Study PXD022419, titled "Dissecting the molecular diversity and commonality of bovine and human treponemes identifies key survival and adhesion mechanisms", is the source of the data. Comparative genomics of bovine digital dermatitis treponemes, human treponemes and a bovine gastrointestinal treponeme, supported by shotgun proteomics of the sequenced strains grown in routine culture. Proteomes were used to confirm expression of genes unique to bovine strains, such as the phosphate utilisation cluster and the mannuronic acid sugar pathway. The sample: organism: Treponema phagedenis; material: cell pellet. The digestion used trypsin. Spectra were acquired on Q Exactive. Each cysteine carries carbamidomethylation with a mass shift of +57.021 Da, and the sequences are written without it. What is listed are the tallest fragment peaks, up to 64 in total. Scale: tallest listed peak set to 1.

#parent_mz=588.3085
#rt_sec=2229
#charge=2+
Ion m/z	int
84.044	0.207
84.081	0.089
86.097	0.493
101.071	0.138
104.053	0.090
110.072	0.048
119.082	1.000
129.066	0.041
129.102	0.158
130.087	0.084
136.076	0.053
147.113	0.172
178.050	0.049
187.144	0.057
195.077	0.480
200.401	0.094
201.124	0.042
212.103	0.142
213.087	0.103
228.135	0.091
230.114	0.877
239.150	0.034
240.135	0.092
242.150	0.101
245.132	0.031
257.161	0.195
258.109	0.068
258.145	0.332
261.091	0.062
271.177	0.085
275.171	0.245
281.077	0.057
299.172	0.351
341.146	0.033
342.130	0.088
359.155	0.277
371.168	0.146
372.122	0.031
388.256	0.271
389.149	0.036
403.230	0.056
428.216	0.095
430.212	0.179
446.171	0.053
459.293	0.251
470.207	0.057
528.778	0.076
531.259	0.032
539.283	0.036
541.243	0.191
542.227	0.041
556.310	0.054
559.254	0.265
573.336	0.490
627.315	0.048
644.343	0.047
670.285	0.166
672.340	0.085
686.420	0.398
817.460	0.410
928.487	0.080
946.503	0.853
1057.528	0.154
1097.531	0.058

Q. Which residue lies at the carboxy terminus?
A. Lysine (K).

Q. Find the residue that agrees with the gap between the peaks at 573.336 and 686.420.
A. Taking the difference yields 113.084, in agreement with leucine or isoleucine (L/I), residue mass 113.084.

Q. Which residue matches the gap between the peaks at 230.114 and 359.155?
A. The distance between the peaks is 129.041, which fits the residue mass of glutamate (E), 129.043.

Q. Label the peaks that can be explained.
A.
ion	m/z
y1 +K	147.113
y2 +Q	275.171
y3 +L	388.256
y4 +A	459.293
y5 +N	573.336
y6 +I	686.420
y7 +M	817.460
y8 +E	946.503
b2 +TQ	230.114
b3 +E	359.155
y1-H2O	129.102
y1-NH3	130.087
y2-H2O	257.161
y2-NH3	258.145
y5-NH3	556.310
y8-H2O	928.487
y9-NH3	1057.528
y9-H2O++	528.778
b2-H2O	212.103
b2-NH3	213.087
b3-H2O	341.146
b3-NH3	342.130
internal-IN	228.135
internal-LQ	242.150
internal-MI	245.132
internal-QE	258.109
internal-EM	261.091
internal-INA	299.172
internal-QEM	389.149
internal-MINA	430.212
imm. E-H2O	84.044
imm. K-NH3	84.081
imm. L/I	86.097
imm. Q	101.071
imm. M	104.053

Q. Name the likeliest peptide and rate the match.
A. TQEMINALQK
Match probability: 99%

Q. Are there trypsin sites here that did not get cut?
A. No, none.

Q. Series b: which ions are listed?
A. b2 and b3.

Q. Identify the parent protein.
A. Sec translocon accessory complex subunit YajC (yajC, A0A0B7GY68, Treponema phagedenis), residues 43 to 52.